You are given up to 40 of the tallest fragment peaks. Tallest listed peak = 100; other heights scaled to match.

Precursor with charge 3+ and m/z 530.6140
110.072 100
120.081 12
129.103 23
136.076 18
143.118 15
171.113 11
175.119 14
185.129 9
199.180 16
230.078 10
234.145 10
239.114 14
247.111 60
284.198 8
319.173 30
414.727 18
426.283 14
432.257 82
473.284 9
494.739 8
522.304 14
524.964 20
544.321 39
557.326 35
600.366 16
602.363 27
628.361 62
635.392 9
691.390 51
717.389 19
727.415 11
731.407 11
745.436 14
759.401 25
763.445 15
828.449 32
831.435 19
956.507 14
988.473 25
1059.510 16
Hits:
1) RGVLMAMNDAVISGR, probability 0.99
Modified residues: none
Formula: C65H116N22O20S2
Theoretical neutral mass: 1588.8178 Da
Bond coverage: 10 of 14
From protein: asparaginase (ansB, A0A6L9JHK8)
Order not shown by the fragments: R1-L4, S13-G14
Annotation: y1 (175.119), internal AVI (284.198), y3 (319.173), b4 (426.283), y4 (432.257), b9²⁺ (494.739), b5 (557.326), a6 (600.366), y6 (602.363), b6 (628.361), y7 (717.389), a7 (731.407), b7 (759.401), y8 (831.435), b9 (988.473), b10 (1059.510)
Another precursor seems to contribute: HTGLLLQHFAINAR, charge 3, m/z 530.97; its peaks: b2 (239.114), y4 (473.284), b5 (522.304), y5 (544.321), b6 (635.392), y6 (691.390), b7 (763.445), y7 (828.449), y8 (956.507)

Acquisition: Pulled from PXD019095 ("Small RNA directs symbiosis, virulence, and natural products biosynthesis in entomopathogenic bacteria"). The sample under study is from Photorhabdus laumondii. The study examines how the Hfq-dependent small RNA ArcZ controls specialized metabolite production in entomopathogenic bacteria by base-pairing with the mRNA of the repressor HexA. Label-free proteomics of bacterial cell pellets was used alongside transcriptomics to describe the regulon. The protease here was trypsin. Instrument of acquisition: Q Exactive.